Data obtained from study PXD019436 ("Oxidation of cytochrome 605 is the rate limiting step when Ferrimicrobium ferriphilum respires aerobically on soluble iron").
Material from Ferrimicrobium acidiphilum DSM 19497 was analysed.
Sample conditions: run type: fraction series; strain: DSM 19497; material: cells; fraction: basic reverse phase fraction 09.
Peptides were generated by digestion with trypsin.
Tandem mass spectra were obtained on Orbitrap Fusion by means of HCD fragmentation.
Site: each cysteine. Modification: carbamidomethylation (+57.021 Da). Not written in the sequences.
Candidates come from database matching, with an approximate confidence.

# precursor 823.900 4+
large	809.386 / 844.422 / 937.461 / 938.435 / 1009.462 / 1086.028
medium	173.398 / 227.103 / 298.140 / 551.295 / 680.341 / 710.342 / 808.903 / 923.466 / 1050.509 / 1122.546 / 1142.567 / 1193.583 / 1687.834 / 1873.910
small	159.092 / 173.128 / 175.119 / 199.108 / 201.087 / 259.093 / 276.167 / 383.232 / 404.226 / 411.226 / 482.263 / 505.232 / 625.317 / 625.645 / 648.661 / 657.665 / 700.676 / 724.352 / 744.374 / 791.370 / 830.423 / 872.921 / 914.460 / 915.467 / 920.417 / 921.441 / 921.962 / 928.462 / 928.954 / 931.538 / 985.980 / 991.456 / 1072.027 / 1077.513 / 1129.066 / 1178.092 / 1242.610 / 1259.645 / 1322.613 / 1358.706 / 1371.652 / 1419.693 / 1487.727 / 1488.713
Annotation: 175.12 [y1+ +R] | 276.17 [y2+ +T] | 404.23 [y3+ +Q] | 551.30 [y4+ +F] | 680.34 [y5+ +E] | 809.39 [y6+ +E] | 938.44 [y7+ +E] | 1009.46 [y8+ +A] | 505.23 [y8++] | 1122.55 [y9+ +L] | 1193.58 [y10+ +A] | 1322.61 [y11+ +E] | 1419.69 [y12+ +P] | 710.34 [y12++] | 1259.65 [b12+] | 1358.71 [b13+ +V] | 744.37 [b14++ +E] | 808.90 [b15++ +E] | 1687.83 [b16+ +A] | 844.42 [b16++] | 1873.91 [b17+ +W] | 937.46 [b17++] | 625.32 [b17+++] | 985.98 [b18++ +P] | 657.67 [b18+++] | 1050.51 [b19++ +E] | 700.68 [b19+++] | 1086.03 [b20++ +A] | 724.35 [b20+++] | 1142.57 [b21++ +L] | 1178.09 [b22++ +A] | 1242.61 [b23++ +E] | 1371.65 [b25++ +EE] | 791.37 [y6-H2O+] | 920.42 [y7-H2O+] | 991.46 [y8-H2O+] | 482.26 [b5-H2O+] | 928.46 [b17-H2O++] | 173.13 [a2+] | 199.11 [internal-PE-CO] | 201.09 [internal-EA] | 227.10 [internal-PE] | 259.09 [internal-EE] | 298.14 [internal-PEA] | 411.23 [internal-PEAL] | 159.09 [imm(W)] | 625.65 [b17+++ isotope]
Ranked matches:
#1 SIADLLSEHGHVVEEAWPEALAEEEFQTR, probability 0.99
Modified residues: none; Molecular formula: C145H218N38O50; Share of listed intensity explained: 90%; Bond coverage: 17 of 28; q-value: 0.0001; From protein: 6-aminohexanoate-cyclic-dimer hydrolase (nylA1, A0A0D8FVF4); Location: 281-309; Organism: Ferrimicrobium acidiphilum; Neutral mass: 3291.571 Da